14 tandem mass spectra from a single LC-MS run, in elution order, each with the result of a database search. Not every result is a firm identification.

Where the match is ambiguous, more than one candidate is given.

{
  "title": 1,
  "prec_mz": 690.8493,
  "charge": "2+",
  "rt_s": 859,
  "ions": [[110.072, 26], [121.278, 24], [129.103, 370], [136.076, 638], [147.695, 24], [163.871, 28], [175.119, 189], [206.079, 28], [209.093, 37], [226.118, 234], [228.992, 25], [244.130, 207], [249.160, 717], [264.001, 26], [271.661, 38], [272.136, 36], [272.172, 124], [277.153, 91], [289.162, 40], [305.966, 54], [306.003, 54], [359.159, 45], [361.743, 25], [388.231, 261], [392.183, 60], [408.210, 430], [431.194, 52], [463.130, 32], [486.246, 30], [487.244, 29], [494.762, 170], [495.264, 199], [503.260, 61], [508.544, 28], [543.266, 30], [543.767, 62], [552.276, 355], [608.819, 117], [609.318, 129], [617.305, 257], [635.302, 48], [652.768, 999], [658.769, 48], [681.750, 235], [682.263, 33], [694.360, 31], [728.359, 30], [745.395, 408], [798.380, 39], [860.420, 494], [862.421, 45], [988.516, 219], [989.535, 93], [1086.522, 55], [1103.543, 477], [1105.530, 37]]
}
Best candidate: YIDKDKNDVNR via the M+1 peak
P(correct): 0.99
Annotation: 136.076 [imm Y], 175.119 [y1], 244.130 [internal DK], 249.160 [a2], 272.136 [y2-NH3], 277.153 [b2], 289.162 [y2], 359.159 [internal DKD], 388.231 [y3], 392.183 [b3], 486.246 [y8-NH3^2], 494.762 [y8^2], 495.264 [y8^2+i], 503.260 [y4], 543.266 [y9-H2O^2], 543.767 [y9-NH3^2], 552.276 [y9^2], 608.819 [y10^2], 609.318 [y10^2+i], 617.305 [y5], 635.302 [b5], 745.395 [y6], 860.420 [y7], 988.516 [y8], 1086.522 [y9-NH3], 1103.543 [y9]

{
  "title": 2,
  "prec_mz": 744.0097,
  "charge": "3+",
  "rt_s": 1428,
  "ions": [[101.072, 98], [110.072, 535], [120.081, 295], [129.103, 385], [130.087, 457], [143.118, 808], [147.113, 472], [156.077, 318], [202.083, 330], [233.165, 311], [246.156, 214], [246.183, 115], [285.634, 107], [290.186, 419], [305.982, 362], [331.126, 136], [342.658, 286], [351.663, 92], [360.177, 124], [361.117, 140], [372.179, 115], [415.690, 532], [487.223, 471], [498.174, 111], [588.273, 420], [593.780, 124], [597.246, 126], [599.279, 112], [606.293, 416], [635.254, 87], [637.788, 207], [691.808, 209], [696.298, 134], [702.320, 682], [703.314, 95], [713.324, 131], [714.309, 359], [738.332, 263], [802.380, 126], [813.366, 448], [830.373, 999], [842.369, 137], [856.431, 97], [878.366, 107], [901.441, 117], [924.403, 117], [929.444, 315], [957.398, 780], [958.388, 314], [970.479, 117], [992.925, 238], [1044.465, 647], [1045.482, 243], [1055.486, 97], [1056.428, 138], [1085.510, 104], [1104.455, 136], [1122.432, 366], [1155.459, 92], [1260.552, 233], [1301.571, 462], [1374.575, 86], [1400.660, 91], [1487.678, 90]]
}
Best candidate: RSNETNQVDTDNIHC(+57.02)EAVK
P(correct): 0.99
Annotation: 101.072 [imm Q], 110.072 [imm H], 129.103 [y1-H2O], 130.087 [y1-NH3], 147.113 [y1], 202.083 [internal SN], 246.183 [y2], 285.634 [b5-H2O^2], 331.126 [internal SNE], 342.658 [b6-H2O^2], 351.663 [b6^2], 361.117 [internal C(+57.02)EA], 372.179 [y6^2], 415.690 [b7^2], 487.223 [b4], 498.174 [internal HC(+57.02)EA], 588.273 [b5], 593.780 [y10^2], 606.293 [y5], 702.320 [b6], 738.332 [parent-NH3^3], 802.380 [a7], 813.366 [y14-NH3^2], 830.373 [b7], 856.431 [y7], 929.444 [b8], 957.398 [b16^2], 970.479 [y8], 992.925 [b17^2], 1044.465 [b9], 1085.510 [y9], 1260.552 [b11], 1301.571 [y11], 1374.575 [b12], 1400.660 [y12], 1487.678 [b13]

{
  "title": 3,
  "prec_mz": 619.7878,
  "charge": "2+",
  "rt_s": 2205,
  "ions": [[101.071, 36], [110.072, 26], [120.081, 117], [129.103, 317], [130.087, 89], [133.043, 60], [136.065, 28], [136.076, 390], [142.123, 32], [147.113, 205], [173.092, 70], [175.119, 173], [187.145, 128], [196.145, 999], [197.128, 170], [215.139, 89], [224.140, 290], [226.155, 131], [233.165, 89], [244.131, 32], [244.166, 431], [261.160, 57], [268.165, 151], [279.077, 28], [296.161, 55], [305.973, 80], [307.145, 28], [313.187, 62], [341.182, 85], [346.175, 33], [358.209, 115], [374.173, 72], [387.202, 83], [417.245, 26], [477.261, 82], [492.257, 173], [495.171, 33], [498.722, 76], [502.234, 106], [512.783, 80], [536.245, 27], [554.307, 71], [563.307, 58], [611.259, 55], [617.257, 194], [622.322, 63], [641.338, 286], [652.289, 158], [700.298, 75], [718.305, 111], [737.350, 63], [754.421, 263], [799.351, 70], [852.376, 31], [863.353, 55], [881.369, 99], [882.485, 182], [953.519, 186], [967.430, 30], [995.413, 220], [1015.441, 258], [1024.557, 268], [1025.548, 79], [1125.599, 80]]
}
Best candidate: no confident match

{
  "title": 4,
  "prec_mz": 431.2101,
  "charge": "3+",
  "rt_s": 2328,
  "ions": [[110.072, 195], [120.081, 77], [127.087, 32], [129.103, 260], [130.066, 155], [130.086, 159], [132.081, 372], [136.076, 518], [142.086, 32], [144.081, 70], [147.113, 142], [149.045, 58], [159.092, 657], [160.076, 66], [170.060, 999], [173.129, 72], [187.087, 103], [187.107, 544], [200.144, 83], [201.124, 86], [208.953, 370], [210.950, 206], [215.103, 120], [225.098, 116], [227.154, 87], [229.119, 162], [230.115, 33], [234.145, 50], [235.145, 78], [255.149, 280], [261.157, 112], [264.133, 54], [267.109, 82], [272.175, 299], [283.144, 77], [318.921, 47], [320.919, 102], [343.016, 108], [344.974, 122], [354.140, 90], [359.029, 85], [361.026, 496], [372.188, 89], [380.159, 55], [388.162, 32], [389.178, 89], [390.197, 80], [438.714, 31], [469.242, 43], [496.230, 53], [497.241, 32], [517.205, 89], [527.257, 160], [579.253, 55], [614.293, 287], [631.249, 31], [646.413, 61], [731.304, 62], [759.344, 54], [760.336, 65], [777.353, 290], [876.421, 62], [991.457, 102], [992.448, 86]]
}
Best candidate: WIDVYSHENK via the M+1 peak
P(correct): 0.99
Annotation: 110.072 [imm H], 129.103 [y1-H2O], 130.086 [y1-NH3], 136.076 [imm Y], 147.113 [y1], 159.092 [imm W], 187.087 [y3-NH3^2], 261.157 [y2], 264.133 [y4^2], 272.175 [a2], 354.140 [internal SHE], 372.188 [y3-H2O], 388.162 [internal YSH], 389.178 [y6^2], 390.197 [y3], 438.714 [y7^2], 496.230 [y8^2], 517.205 [internal YSHE], 527.257 [y4], 614.293 [y5], 759.344 [y6-H2O], 760.336 [y6-NH3], 777.353 [y6], 876.421 [y7], 991.457 [y8]

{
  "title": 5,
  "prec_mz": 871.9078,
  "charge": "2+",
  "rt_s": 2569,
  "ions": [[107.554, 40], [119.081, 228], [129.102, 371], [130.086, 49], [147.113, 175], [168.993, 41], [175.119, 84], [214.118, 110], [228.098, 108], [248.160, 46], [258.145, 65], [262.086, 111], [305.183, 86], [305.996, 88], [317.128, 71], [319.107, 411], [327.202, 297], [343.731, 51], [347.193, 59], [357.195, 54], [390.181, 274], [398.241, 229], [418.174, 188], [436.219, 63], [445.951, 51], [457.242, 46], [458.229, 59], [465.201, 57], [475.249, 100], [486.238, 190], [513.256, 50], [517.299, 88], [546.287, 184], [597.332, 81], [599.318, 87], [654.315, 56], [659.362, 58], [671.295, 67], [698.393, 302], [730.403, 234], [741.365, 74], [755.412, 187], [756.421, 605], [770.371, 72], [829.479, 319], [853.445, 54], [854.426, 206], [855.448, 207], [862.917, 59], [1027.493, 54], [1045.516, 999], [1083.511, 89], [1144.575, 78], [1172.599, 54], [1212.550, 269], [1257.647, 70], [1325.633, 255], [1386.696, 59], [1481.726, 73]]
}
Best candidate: TC(+57.02)GVIEK(+57.02)DEAFGMTK
P(correct): 0.50
Could also be: TC(+57.02)GVIEKDE(+57.02)AFGMTK (prob. 0.15); TC(+57.02)GVIEKD(+57.02)EAFGMTK (prob. 0.10)
Same sequence; the site is what is uncertain.
Annotation for the leading candidate: 129.102 [y1-H2O], 130.086 [y1-NH3], 147.113 [y1], 248.160 [y2], 262.086 [b2], 317.128 [internal C(+57.02)GV], 319.107 [b3], 390.181 [a4], 418.174 [b4], 436.219 [y4], 741.365 [y13^2], 1083.511 [y9], 1212.550 [y10], 1325.633 [y11], 1481.726 [y13]

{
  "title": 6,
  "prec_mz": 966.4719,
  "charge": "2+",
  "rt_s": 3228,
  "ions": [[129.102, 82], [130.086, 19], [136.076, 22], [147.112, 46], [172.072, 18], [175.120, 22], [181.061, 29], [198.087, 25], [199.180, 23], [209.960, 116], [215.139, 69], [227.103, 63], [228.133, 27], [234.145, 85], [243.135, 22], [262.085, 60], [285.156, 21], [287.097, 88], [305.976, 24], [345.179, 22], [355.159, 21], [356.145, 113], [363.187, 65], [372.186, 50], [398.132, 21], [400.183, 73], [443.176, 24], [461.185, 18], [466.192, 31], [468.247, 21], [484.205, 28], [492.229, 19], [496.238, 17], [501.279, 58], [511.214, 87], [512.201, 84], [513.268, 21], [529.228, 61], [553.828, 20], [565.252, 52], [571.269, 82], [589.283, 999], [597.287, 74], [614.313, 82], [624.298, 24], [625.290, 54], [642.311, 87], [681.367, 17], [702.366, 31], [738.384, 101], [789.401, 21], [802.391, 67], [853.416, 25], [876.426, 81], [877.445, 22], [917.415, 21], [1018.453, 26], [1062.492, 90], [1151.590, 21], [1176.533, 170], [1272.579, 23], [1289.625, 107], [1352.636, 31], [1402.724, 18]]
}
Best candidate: LEN(+0.98)GNIINGESSIPEESK via the M+1 peak
P(correct): 0.85
Could also be: LENGN(+0.98)IINGESSIPEESK via the M+1 peak (prob. 0.05)
Annotation for the leading candidate: 129.102 [y1-H2O], 130.086 [y1-NH3], 147.112 [y1], 172.072 [internal GN], 215.139 [a2], 227.103 [internal PE], 228.133 [internal NI], 234.145 [y2], 243.135 [b2], 285.156 [internal GNI], 287.097 [internal N(+0.98)GN], 345.179 [y3-H2O], 356.145 [internal PEE], 363.187 [y3], 400.183 [internal N(+0.98)GNI], 443.176 [internal PEES], 492.229 [y4], 511.214 [b5-H2O], 512.201 [b5-NH3], 529.228 [b5], 571.269 [y5-H2O], 589.283 [y5], 614.313 [a6], 624.298 [b6-H2O], 625.290 [b6-NH3], 642.311 [b6], 702.366 [y6], 789.401 [y7], 876.426 [y8], 1062.492 [y10], 1176.533 [y11], 1272.579 [y12-NH3], 1289.625 [y12], 1402.724 [y13]

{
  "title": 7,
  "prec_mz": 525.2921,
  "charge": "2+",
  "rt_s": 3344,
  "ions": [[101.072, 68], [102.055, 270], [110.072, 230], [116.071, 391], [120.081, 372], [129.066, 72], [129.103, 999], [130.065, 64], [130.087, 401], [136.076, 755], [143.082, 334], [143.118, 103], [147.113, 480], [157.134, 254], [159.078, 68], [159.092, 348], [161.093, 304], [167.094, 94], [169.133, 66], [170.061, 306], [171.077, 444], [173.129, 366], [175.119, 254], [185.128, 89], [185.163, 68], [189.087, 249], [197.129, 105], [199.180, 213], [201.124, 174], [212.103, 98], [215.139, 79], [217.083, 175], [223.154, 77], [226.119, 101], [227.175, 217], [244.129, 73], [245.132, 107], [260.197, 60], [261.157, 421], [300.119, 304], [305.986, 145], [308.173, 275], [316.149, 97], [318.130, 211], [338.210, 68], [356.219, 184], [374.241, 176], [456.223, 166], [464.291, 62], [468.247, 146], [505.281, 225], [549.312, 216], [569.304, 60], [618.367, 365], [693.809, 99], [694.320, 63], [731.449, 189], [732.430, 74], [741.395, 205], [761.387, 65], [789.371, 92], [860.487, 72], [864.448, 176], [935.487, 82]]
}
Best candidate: STEILMLNK via the M+1 peak
P(correct): 0.99
Annotation: 102.055 [imm E], 129.103 [y1-H2O], 130.087 [y1-NH3], 147.113 [y1], 161.093 [a2], 171.077 [b2-H2O], 189.087 [b2], 244.129 [y2-NH3], 261.157 [y2], 300.119 [b3-H2O], 318.130 [b3], 338.210 [internal EIL-H2O], 356.219 [internal EIL], 374.241 [y3], 505.281 [y4], 618.367 [y5], 731.449 [y6], 860.487 [y7]

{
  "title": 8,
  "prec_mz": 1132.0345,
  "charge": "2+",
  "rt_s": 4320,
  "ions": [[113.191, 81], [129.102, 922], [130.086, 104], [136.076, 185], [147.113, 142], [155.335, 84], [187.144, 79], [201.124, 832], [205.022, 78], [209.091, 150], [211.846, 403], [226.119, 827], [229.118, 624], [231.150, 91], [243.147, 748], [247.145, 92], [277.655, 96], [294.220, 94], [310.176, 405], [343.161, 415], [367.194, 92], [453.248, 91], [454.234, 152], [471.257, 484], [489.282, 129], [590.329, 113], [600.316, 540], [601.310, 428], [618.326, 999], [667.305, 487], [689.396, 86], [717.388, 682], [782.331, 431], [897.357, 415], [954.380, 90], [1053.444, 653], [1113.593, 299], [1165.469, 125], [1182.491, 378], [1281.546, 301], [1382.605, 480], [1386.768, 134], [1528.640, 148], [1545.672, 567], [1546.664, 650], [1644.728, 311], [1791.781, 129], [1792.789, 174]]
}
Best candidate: DLNKFVYTVEGVDDNNEYK via the M+1 peak
P(correct): 0.99
Annotation: 129.102 [y1-H2O], 130.086 [y1-NH3], 136.076 [imm Y], 147.113 [y1], 201.124 [a2], 229.118 [b2], 243.147 [internal NK], 247.145 [internal FV], 310.176 [y2], 343.161 [b3], 453.248 [b4-H2O], 454.234 [b4-NH3], 471.257 [b4], 489.282 [internal NKFV], 590.329 [a5], 600.316 [b5-H2O], 618.326 [b5], 667.305 [y5], 689.396 [a6], 717.388 [b6], 782.331 [y6], 897.357 [y7], 1053.444 [y9], 1165.469 [y10-NH3], 1182.491 [y10], 1382.605 [y12], 1528.640 [y13-NH3], 1545.672 [y13], 1546.664 [y13+i], 1644.728 [y14]

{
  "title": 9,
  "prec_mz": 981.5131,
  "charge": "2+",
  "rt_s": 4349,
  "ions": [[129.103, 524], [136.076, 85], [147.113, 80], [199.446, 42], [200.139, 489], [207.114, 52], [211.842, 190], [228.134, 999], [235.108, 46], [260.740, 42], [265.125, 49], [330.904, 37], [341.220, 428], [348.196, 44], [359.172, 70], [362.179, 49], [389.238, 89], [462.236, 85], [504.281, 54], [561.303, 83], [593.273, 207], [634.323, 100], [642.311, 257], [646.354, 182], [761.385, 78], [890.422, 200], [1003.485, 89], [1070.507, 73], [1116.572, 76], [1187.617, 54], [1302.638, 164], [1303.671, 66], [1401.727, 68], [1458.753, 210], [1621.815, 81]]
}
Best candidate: (+57.02)-VALYGVDALIEDKNEQK
P(correct): 0.70
Annotation: 129.103 [a1], 136.076 [imm Y], 147.113 [y1], 200.139 [a2], 228.134 [b2], 341.220 [b3], 504.281 [b4], 561.303 [b5], 646.354 [y5], 761.385 [y6], 890.422 [y7], 1116.572 [y9], 1187.617 [y10], 1302.638 [y11], 1401.727 [y12], 1458.753 [y13], 1621.815 [y14]

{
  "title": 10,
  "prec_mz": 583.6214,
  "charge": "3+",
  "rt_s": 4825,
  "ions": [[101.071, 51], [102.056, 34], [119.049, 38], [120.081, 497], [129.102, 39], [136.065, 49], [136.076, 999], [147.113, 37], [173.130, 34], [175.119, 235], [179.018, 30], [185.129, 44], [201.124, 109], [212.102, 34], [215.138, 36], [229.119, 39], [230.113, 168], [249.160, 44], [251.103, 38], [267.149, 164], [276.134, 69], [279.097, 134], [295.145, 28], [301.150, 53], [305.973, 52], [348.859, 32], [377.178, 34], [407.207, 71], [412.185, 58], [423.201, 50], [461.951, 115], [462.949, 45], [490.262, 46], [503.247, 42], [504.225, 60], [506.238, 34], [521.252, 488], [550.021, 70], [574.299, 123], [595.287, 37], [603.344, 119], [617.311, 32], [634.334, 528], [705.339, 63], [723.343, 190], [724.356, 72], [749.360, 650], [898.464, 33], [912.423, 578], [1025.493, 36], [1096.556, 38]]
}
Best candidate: FFQTQALYDINTMR via the M+1 peak
P(correct): 0.99
Annotation: 101.071 [imm Q], 120.081 [imm F], 136.076 [imm Y], 175.119 [y1], 185.129 [internal AL], 201.124 [internal DI-CO], 212.102 [internal QT-H2O], 229.119 [internal DI], 230.113 [internal QT], 251.103 [internal YD-CO], 267.149 [a2], 276.134 [internal FQ], 279.097 [internal YD], 295.145 [b2], 301.150 [internal TQA], 407.207 [y3], 423.201 [b3], 503.247 [y4-H2O], 504.225 [y4-NH3], 506.238 [b4-H2O], 521.252 [y4], 617.311 [y5-NH3], 634.334 [y5], 705.339 [b6-H2O], 723.343 [b6], 749.360 [y6], 912.423 [y7], 1025.493 [y8], 1096.556 [y9]

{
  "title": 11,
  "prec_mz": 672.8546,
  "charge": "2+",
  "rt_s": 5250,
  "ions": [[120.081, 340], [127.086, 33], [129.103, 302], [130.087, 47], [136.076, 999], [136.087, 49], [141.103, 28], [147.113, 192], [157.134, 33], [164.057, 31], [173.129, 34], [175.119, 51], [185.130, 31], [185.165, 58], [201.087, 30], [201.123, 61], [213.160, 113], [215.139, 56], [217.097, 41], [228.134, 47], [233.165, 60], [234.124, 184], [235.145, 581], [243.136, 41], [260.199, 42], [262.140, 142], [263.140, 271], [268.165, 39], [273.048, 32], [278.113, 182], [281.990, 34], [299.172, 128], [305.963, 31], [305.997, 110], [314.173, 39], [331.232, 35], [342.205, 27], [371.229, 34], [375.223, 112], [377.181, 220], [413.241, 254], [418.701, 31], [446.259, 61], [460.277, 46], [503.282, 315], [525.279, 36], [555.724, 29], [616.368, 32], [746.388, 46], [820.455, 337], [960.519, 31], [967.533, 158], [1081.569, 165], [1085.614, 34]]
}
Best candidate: VYNFFGIGAIDK via the M+1 peak
P(correct): 0.99
Annotation: 120.081 [imm F], 129.103 [y1-H2O], 130.087 [y1-NH3], 136.076 [imm Y], 147.113 [y1], 157.134 [internal AI-CO], 185.130 [internal AI], 228.134 [internal GIG], 235.145 [a2], 262.140 [y2], 263.140 [b2], 278.113 [internal YN], 299.172 [internal GIGA], 375.223 [y3], 377.181 [b3], 446.259 [y4], 503.282 [y5], 616.368 [y6], 820.455 [y8], 967.533 [y9], 1081.569 [y10]

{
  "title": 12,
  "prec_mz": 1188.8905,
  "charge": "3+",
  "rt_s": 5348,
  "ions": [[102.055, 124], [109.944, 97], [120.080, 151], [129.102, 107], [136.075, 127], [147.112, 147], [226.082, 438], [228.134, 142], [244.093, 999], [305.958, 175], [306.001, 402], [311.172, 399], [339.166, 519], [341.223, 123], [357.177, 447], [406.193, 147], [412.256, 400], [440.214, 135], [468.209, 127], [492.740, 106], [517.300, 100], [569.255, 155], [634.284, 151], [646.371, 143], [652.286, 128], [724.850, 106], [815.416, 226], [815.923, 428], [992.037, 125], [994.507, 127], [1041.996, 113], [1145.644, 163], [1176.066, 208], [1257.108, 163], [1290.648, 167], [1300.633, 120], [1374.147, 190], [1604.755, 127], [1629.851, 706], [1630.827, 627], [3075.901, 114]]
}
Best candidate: ENIETTEFSYFSEN(+0.98)ELPELATEKNTEEQIK via the M+1 peak
P(correct): 0.85
Annotation: 102.055 [a1], 120.080 [imm F], 129.102 [y1-H2O], 136.075 [imm Y], 147.112 [y1], 226.082 [b2-H2O], 228.134 [internal NI], 244.093 [b2], 339.166 [b3-H2O], 357.177 [b3], 468.209 [b4-H2O], 517.300 [y4], 569.255 [b5-H2O], 815.416 [y14^2], 815.923 [y14^2+i], 1257.108 [y21^2], 1290.648 [y11], 1300.633 [y22^2], 1374.147 [y23^2], 1629.851 [y14]

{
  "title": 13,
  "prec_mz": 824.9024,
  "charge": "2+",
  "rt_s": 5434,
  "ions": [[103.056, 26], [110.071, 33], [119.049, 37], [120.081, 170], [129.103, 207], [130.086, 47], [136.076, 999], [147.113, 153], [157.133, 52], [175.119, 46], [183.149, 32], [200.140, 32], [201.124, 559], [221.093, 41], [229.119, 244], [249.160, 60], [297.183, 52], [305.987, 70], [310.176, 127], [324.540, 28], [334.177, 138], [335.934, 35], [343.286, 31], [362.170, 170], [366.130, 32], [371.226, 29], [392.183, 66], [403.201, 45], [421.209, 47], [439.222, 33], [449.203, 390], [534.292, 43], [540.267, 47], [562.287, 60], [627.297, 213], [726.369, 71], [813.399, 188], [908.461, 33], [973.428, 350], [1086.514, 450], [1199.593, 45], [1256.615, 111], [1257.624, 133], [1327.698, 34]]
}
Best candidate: DLYGIIC(+57.02)SVSTEYK via the M+1 peak
P(correct): 0.99
Annotation: 129.103 [y1-H2O], 130.086 [y1-NH3], 136.076 [imm Y], 147.113 [y1], 201.124 [a2], 221.093 [internal YG], 229.119 [b2], 310.176 [y2], 334.177 [internal LYG], 392.183 [b3], 421.209 [y3-H2O], 439.222 [y3], 449.203 [b4], 534.292 [a5], 540.267 [y4], 562.287 [b5], 627.297 [y5], 726.369 [y6], 813.399 [y7], 973.428 [y8], 1086.514 [y9], 1199.593 [y10], 1256.615 [y11], 1257.624 [y11+i]

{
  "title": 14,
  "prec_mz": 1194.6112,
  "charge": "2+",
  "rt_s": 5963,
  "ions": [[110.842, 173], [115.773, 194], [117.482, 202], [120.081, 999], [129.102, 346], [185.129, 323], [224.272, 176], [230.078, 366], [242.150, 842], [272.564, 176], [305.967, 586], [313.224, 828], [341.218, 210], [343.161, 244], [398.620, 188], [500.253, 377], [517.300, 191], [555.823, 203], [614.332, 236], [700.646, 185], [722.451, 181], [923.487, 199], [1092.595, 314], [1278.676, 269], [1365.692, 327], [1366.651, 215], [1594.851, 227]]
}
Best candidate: IAGVFGSFGWSGEGITM(+15.99)AETLLK via the M+1 peak
P(correct): 0.90
Annotation: 120.081 [imm F], 129.102 [y1-H2O], 185.129 [b2], 242.150 [b3], 313.224 [a4], 341.218 [b4], 614.332 [b7-H2O], 1092.595 [y10], 1278.676 [y12], 1365.692 [y13]

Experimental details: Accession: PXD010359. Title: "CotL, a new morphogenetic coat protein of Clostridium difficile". Species: Clostridioides difficile 630. Recorded for this sample: strain: 630; material: spores; extract: total spore proteins, urea 8 M. Digestion was done with trypsin. Instrument used: Q Exactive HF. Fragmentation used: HCD.